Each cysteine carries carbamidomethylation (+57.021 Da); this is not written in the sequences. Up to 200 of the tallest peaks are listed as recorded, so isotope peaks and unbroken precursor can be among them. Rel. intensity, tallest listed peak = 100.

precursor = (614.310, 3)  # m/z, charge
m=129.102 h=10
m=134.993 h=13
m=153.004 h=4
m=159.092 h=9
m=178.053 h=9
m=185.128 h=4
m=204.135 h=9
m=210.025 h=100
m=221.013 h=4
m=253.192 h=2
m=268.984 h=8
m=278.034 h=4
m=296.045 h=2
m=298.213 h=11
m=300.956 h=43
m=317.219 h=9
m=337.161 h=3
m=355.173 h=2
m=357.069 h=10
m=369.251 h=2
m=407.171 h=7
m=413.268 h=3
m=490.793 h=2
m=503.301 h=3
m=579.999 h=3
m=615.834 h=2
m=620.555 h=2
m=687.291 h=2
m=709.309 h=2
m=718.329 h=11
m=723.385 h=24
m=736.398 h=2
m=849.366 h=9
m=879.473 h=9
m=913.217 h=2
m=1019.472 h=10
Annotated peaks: y6 = 723.385; b7 = 718.329; b10 = 1019.472; y1-H2O = 129.102; y8 = 879.473; immonium W = 159.092; y3 = 317.219; b8 = 849.366; y2 = 204.135; int(GYW) = 407.171; y4 = 503.301
Plausible peptides:
  GFFSHAAMLGVGYWIGK, 99%
Mods: none | Monoisotopic mass: 1839.9130 Da | From protein: NADH dehydrogenase [ubiquinone] 1 alpha subcomplex subunit 1 (B0205.13, Q336L1) | Position in protein: 2-18 | Species: Caenorhabditis elegans | Residues whose order the peaks leave open: G1-A7, G12-Y13, G16-K17

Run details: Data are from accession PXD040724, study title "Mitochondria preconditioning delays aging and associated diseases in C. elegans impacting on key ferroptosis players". Material from Caenorhabditis elegans was analysed. The sample: material: whole worms; extract: tryptic digest of worm lysate. Protease: trypsin. Mass spectrometer: Q Exactive.